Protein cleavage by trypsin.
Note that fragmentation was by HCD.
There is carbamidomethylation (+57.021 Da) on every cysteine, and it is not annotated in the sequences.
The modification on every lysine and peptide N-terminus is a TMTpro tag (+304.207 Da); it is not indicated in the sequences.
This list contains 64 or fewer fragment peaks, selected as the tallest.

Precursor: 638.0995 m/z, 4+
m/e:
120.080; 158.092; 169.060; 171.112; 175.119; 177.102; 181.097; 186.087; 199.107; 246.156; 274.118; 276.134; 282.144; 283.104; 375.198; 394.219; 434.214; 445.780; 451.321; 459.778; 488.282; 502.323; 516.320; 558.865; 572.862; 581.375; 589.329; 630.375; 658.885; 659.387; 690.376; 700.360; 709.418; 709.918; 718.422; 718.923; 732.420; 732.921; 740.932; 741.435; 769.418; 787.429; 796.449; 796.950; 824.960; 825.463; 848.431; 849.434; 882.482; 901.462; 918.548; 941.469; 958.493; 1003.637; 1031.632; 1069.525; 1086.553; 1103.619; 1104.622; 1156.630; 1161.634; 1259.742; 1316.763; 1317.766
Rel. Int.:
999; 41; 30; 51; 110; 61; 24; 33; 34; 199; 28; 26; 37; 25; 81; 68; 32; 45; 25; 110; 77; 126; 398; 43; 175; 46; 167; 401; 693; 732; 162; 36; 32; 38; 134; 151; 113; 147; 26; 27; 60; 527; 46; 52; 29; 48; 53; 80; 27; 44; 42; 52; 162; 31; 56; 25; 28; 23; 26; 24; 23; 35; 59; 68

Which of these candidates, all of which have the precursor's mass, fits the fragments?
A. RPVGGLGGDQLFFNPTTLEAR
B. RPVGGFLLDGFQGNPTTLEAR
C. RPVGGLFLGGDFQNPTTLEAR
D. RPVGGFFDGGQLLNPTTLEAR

Answer: B, RPVGGFLLDGFQGNPTTLEAR.

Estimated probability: 0.99
Ion assignments:
imm. F: 120.080
y1-NH3: 158.092
int. PT-CO: 171.112
y1: 175.119
int. PT-H2O: 181.097
int. QG: 186.087
int. PT: 199.107
y2: 246.156
int. FQ: 276.134
y3: 375.198
y7++: 394.219
b6++: 459.778
y4: 488.282
b7++: 516.320
b8++: 572.862
y5: 589.329
b9++: 630.375
b10++: 658.885
b10++ M+1: 659.387
y6: 690.376
b11++: 732.420
b11++ M+1: 732.921
y7-H2O: 769.418
y7: 787.429
b12++: 796.449
b12++ M+1: 796.950
b13++: 824.960
b13++ M+1: 825.463
b6: 918.548
y9-NH3: 941.469
y9: 958.493
a7: 1003.637
b7: 1031.632
y10-NH3: 1069.525
y10: 1086.553
b9: 1259.742
b10: 1316.763
b10 M+1: 1317.766